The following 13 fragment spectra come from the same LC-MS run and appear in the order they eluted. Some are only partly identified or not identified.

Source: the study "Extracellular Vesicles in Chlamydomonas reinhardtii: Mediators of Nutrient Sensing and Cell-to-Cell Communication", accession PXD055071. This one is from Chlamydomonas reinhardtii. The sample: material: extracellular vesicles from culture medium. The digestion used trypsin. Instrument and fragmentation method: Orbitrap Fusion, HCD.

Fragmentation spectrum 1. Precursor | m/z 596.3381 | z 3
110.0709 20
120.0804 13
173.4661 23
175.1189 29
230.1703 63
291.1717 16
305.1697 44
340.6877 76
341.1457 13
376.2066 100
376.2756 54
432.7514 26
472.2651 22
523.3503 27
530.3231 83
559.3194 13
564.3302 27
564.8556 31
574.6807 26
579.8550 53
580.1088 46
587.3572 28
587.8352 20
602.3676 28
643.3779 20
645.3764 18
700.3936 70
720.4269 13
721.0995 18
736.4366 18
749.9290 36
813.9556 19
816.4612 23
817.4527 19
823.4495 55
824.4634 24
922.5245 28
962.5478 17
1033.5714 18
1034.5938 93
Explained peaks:
b7 2+: 376.2066
b6 2+: 340.6877
whole tag: 230.1703
y5: 823.4495
y1: 376.2756
b5 2+: 305.1697
y6: 922.5245
y2: 523.3503
b8 2+: 432.7514
b4: 472.2651
Imm-H: 110.0709
Imm-F: 120.0804
Best hit: [TMT6plex]-GGAGHAALVGQDFK[TMT6plex] picked at isotope +1
Posterior probability: 99%
Other possibilities: none found
Formula: C74[13C]8H130N20[15N]2O22

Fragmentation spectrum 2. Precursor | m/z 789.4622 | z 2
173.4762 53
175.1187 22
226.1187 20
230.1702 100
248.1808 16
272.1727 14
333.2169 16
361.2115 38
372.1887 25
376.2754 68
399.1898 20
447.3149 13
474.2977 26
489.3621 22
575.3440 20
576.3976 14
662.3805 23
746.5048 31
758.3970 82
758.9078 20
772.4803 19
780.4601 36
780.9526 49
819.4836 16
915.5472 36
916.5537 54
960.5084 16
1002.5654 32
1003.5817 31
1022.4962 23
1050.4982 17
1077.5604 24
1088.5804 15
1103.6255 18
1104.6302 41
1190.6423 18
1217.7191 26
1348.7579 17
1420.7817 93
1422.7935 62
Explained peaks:
whole tag: 230.1702
y1: 376.2754
y6 isotope: 916.5537
y8 isotope: 1104.6302
b1: 361.2115
precursor-NH3 2+: 780.4601
y6: 915.5472
y7: 1002.5654
b2: 474.2977
b4: 662.3805
y2: 489.3621
b3: 575.3440
y8: 1103.6255
a1: 333.2169
b8: 1088.5804
y3: 576.3976
Best hit: [TMT6plex]-MLTSPNQSLK[TMT6plex] picked at isotope +1
Posterior probability: 99%
Other possibilities: none found
Formula: C63[13C]8H123N15[15N]2O20S

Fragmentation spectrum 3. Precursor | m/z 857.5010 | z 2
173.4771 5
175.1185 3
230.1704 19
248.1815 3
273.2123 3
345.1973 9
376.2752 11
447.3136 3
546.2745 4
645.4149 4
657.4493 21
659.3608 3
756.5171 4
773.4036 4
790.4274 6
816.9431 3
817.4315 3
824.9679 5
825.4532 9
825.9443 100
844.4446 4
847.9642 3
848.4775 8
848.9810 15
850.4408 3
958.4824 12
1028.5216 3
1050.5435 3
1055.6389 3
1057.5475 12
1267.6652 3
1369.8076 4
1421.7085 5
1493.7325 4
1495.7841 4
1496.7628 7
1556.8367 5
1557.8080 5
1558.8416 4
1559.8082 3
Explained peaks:
y4: 657.4493
whole tag: 230.1704
precursor-NH3 2+: 848.9810
b8: 1057.5475
b7: 958.4824
y1: 376.2752
b1: 345.1973
y5: 756.5171
y11: 1369.8076
b5: 773.4036
b3: 546.2745
b6: 844.4446
y8: 1055.6389
y2: 447.3136
b4: 659.3608
b10: 1267.6652
Best hit: [TMT6plex]-N[Deamidated]SNINANVPLAK[TMT6plex]
Posterior probability: 99%
Other possibilities: none found
Formula: C69[13C]8H130N18[15N]2O23

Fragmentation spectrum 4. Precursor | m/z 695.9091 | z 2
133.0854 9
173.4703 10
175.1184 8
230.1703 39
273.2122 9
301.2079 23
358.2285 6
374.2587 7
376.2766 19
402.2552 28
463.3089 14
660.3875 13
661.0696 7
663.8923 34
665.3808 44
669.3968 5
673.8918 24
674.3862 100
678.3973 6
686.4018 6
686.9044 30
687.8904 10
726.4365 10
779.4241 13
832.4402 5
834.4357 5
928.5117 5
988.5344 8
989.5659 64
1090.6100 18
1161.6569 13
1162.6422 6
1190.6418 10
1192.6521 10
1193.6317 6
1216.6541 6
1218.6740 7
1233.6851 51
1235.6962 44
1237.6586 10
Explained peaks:
y6: 989.5659
y3: 665.3808
whole tag: 230.1703
precursor-H2O 2+: 686.9044
b2: 402.2552
b1: 301.2079
y1: 376.2766
y7: 1090.6100
y2: 463.3089
y4: 779.4241
b5: 726.4365
a1: 273.2122
a2: 374.2587
b6: 928.5117
Best hit: [TMT6plex]-ATPLNW[Oxidation]SK[TMT6plex]
Posterior probability: 90%
Other possibilities: none found
Formula: C58[13C]8H105N13[15N]2O17

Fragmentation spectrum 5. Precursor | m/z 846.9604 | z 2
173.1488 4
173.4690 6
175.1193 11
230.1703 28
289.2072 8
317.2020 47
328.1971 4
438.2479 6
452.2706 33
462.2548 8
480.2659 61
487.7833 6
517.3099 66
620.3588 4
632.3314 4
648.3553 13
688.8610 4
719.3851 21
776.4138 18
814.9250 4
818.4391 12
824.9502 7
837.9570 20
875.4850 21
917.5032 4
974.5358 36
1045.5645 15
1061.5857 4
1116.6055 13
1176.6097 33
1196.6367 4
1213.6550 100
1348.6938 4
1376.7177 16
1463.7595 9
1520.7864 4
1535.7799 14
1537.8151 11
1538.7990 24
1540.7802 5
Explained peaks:
y13: 1213.6550
y5: 517.3099
b2: 480.2659
b1: 317.2020
b10: 1176.6097
a2: 452.2706
whole tag: 230.1703
b7: 875.4850
precursor-H2O 2+: 837.9570
b6: 776.4138
y14: 1376.7177
y11: 1045.5645
b4: 648.3553
y12: 1116.6055
y8: 818.4391
y1: 175.1193
a1: 289.2072
b2-H2O: 462.2548
y6: 632.3314
b12: 1348.6938
y13-NH3: 1196.6367
b9: 1061.5857
y14 2+: 688.8610
y9: 917.5032
y3-NH3: 328.1971
a4: 620.3588
Best hit: [TMT6plex]-SYPAAGVVSDATLGR
Posterior probability: 99%
Other possibilities: none found
Formula: C71[13C]4H122N19[15N]O24

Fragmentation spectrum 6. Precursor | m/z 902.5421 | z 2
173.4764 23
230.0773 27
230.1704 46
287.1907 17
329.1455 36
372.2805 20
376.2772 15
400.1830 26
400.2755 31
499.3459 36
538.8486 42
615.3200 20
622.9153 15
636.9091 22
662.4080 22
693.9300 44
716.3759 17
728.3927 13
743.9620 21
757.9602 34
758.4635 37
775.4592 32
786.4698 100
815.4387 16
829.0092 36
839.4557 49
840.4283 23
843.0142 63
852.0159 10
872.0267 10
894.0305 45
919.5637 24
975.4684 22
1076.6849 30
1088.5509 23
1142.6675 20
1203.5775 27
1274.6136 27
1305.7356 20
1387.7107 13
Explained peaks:
b11 2+: 786.4698
b12 2+: 843.0142
whole tag: 230.1704
precursor-NH3 2+: 894.0305
b9 2+: 693.9300
b6 2+: 538.8486
b10 2+ isotope: 758.4635
b3: 499.3459
b10 2+: 757.9602
b2: 400.2755
b6: 1076.6849
b8 2+: 636.9091
b4: 662.4080
y9: 1142.6675
a2: 372.2805
y10: 1305.7356
b1: 287.1907
y7: 728.3927
Best hit: [TMT6plex]-GIVYGK[TMT6plex]PVNQGIT
Posterior probability: 99%
Other possibilities: none found
Formula: C77[13C]8H140N18[15N]2O22

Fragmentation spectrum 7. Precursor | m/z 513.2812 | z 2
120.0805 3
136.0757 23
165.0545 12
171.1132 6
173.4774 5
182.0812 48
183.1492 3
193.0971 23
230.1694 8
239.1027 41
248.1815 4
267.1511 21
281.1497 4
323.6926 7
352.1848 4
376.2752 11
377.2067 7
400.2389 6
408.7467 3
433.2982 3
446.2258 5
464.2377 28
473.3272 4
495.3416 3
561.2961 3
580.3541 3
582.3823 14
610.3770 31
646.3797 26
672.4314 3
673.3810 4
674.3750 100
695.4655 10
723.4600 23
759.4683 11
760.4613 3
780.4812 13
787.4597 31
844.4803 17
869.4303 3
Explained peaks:
b4: 674.3750
y1: 182.0812
y2: 239.1027
b4-CH4SO: 610.3770
b5: 787.4597
b2: 464.2377
a4: 646.3797
Imm-Y: 136.0757
b5-CH4SO: 723.4600
b6: 844.4803
b6-CH4SO: 780.4812
a5: 759.4683
whole tag: 230.1694
b1: 377.2067
b2-CH4SO: 400.2389
int LG: 171.1132
b2-H2O: 446.2258
y3: 352.1848
b3: 561.2961
Best hit: [TMT6plex]-M[Oxidation]SPILGY
Posterior probability: 99%
Other possibilities: none found
Formula: C44[13C]4H77N8[15N]O13S

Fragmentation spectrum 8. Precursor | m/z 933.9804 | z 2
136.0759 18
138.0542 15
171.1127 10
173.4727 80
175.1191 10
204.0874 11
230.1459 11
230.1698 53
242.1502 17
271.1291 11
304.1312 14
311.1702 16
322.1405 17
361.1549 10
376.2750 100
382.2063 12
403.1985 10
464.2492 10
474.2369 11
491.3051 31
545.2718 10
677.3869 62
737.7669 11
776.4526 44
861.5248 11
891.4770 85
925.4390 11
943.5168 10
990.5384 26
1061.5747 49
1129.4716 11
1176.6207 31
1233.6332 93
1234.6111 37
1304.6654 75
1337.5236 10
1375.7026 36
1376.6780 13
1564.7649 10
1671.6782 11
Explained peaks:
y1: 376.2750
y9: 1233.6332
y5: 891.4770
y10: 1304.6654
y3: 677.3869
whole tag: 230.1698
y7: 1061.5747
y4: 776.4526
y11: 1375.7026
y8: 1176.6207
y2: 491.3051
y6: 990.5384
Imm-Y: 136.0759
int ASY: 322.1405
b3: 242.1502
b4-H2O: 311.1702
int ASY-H2O: 304.1312
b5-H2O: 474.2369
b6-H2O: 545.2718
b2: 171.1127
Best hit: LGASYAAGDAVDVWDK[TMT6plex]
Posterior probability: 99%
Other possibilities: none found
Formula: C81[13C]4H128N19[15N]O27

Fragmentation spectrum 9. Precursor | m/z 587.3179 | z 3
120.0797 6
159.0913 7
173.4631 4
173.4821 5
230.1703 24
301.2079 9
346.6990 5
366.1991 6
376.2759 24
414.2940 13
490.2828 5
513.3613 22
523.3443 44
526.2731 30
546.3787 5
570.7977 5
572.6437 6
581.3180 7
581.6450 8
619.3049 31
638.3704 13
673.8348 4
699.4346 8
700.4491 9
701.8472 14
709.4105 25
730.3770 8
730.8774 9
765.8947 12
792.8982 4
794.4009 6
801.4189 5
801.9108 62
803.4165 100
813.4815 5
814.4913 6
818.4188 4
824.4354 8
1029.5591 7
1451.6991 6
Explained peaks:
y2: 523.3443
y4: 709.4105
y1: 376.2759
whole tag: 230.1703
b3: 513.3613
y3: 638.3704
b2: 414.2940
y10 2+ isotope: 730.8774
b1: 301.2079
precursor-NH3 3+: 581.6450
b4: 699.4346
y10 2+: 730.3770
precursor-H2O 3+: 581.3180
Imm-W: 159.0913
Imm-F: 120.0797
y4-NH3 2+: 346.6990
b5: 813.4815
y9 2+: 673.8348
Best hit: [TMT6plex]-ALVWNTDADFK[TMT6plex], carrying a sodium ion in place of a proton (+21.982 Da) at an undetermined site
Posterior probability: 90%
Other possibilities: none found

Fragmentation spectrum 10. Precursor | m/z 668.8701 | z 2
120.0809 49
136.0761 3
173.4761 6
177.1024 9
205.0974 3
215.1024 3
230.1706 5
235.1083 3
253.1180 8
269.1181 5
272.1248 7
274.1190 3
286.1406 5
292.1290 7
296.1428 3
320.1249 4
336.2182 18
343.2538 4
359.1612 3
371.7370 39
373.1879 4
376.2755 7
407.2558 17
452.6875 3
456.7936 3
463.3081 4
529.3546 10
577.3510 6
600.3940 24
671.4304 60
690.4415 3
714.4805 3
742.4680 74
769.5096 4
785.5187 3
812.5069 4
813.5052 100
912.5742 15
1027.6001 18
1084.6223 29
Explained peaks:
b7: 813.5052
b6: 742.4680
b5: 671.4304
Imm-F: 120.0809
b10: 1084.6223
b4: 600.3940
b9: 1027.6001
b8: 912.5742
b3: 529.3546
int GF-CO: 177.1024
y2: 253.1180
int VDG: 272.1248
y3-H2O: 292.1290
int AVD: 286.1406
whole tag: 230.1706
b1: 343.2538
int DGF: 320.1249
int VD: 215.1024
y2-H2O: 235.1083
int GF: 205.0974
Best hit: [TMT6plex]-LSVAAAAVDGFS
Posterior probability: 99%
Other possibilities: none found
Formula: C57[13C]4H98N13[15N]O19

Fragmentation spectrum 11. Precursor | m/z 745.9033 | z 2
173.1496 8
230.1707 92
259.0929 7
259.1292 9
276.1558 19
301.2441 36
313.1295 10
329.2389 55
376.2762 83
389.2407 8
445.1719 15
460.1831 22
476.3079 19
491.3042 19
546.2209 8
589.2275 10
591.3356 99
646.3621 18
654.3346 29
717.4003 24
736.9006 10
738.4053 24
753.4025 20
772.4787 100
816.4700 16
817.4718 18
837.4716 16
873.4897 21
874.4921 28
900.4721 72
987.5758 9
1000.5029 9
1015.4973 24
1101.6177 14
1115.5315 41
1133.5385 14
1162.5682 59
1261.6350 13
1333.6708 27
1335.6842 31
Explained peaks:
b3: 591.3356
whole tag: 230.1707
y1: 376.2762
y5: 900.4721
y7: 1162.5682
b1: 329.2389
b7: 1115.5315
a1: 301.2441
y3: 654.3346
y6: 1015.4973
b4: 738.4053
y4: 753.4025
b2: 476.3079
y2: 491.3042
b5: 837.4716
precursor-H2O 2+: 736.9006
b6: 1000.5029
Best hit: [TMT6plex]-VFDFVM[Dioxidation]DK[TMT6plex]
Posterior probability: 90%
Other possibilities: none found
Formula: C63[13C]8H109N11[15N]2O19S

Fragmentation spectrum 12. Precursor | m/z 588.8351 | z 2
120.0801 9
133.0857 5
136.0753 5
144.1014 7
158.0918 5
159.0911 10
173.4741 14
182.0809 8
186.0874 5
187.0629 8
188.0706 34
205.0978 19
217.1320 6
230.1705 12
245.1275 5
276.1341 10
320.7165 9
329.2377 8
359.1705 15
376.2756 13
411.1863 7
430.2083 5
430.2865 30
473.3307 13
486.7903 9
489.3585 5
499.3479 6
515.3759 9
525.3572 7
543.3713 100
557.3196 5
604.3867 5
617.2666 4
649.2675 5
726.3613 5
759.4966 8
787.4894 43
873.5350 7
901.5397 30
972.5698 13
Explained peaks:
b3: 543.3713
b5: 787.4894
b6: 901.5397
b2: 430.2865
y1: 205.0978
int PFN: 359.1705
b7: 972.5698
whole tag: 230.1705
y2: 276.1341
Imm-W: 159.0911
a3: 515.3759
Imm-F: 120.0801
a5: 759.4966
b1: 329.2377
b3-H2O: 525.3572
a6: 873.5350
int PF-CO: 217.1320
int PFNA: 430.2083
int PF: 245.1275
int NA-CO: 158.0918
int NA: 186.0874
y5-NH3: 617.2666
Best hit: [TMT6plex]-VTLPFNAW
Posterior probability: 99%
Other possibilities: none found
Formula: C55[13C]4H86N11[15N]O13

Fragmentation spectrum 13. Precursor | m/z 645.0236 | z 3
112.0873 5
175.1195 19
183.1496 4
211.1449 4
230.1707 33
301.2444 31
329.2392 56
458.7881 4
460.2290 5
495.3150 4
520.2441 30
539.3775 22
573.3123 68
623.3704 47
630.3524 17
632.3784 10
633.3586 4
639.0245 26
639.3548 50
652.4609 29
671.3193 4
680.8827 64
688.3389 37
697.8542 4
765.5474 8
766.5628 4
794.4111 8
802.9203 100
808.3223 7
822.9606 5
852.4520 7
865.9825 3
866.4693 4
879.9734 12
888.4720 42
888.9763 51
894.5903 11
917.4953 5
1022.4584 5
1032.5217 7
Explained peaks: none made
Best hit: unassigned